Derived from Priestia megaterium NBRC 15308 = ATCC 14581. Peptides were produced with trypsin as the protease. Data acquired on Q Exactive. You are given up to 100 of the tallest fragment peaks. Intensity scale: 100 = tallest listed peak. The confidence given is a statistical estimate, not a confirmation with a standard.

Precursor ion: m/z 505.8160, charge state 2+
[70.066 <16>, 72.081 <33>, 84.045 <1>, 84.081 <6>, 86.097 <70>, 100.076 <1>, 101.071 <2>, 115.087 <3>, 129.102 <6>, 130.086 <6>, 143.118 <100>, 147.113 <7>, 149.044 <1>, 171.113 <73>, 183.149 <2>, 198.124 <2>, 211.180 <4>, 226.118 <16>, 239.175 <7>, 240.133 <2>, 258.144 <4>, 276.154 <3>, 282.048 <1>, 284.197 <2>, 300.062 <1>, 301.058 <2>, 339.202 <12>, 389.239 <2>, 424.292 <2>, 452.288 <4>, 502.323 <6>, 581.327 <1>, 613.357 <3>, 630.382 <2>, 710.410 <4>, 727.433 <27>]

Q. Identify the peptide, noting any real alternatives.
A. AVLPQLIEK
Reliability: near certain, 99%
Also possible: none

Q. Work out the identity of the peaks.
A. {"147.113": "y(1)", "276.154": "y(2)", "389.239": "y(3)", "502.323": "y(4)", "630.382": "y(5)", "727.433": "y(6)", "171.113": "b(2)", "284.197": "b(3)", "129.102": "y(1)-H2O", "130.086": "y(1)-NH3", "258.144": "y(2)-H2O", "613.357": "y(5)-NH3", "710.410": "y(6)-NH3", "143.118": "a(2)", "198.124": "PQ-CO internal", "226.118": "PQ internal", "339.202": "LPQ internal", "452.288": "LPQL internal", "581.327": "PQLIE internal", "70.066": "imm. P", "72.081": "imm. V", "84.045": "imm. E-H2O", "84.081": "imm. K-NH3", "86.097": "imm. L/I", "101.071": "imm. Q"}

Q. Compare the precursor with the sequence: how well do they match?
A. Referenced to the computed m/z of 505.8159, the error is +0.3 ppm.